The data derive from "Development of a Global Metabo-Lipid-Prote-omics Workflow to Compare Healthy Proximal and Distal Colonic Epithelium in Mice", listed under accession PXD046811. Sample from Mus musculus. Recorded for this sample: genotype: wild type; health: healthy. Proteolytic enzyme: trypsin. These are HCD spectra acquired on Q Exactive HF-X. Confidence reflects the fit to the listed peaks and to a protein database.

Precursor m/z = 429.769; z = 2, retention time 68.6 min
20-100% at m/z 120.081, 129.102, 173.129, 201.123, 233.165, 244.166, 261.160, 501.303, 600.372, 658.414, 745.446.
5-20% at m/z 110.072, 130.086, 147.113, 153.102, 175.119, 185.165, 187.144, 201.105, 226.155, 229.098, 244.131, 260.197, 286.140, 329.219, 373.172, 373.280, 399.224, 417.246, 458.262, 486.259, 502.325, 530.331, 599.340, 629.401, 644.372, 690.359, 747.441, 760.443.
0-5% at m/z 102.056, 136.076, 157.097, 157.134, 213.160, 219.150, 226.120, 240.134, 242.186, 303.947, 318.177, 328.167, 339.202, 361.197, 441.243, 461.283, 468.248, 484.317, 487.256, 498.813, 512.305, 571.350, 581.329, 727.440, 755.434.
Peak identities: 147.113 (y1 +K), 260.197 (y2 +L), 373.280 (y3 +L), 502.325 (y4 +E), 658.414 (y6 +GV), 745.446 (y7 +S), 201.123 (b2 +IS), 486.259 (b5 +GVE), 599.340 (b6 +L), 129.102 (y1-H2O), 130.086 (y1-NH3), 242.186 (y2-H2O), 484.317 (y4-H2O), 727.440 (y7-H2O), 240.134 (b3-H2O), 339.202 (b4-H2O), 468.248 (b5-H2O), 581.329 (b6-H2O), 173.129 (a2), 458.262 (a5), 226.120 (internal SGV-H2O), 244.131 (internal SGV), 286.140 (internal GVE), 373.172 (internal SGVE), 399.224 (internal GVEL), 102.056 (E immonium)
Putative IDs:
* ISGVELLK (0.99)
Matched intensity: 43% | Backbone bonds with an ion: 6 of 7 | From protein: Sulfotransferase 1B1 (Sult1b1, Q9QWG7)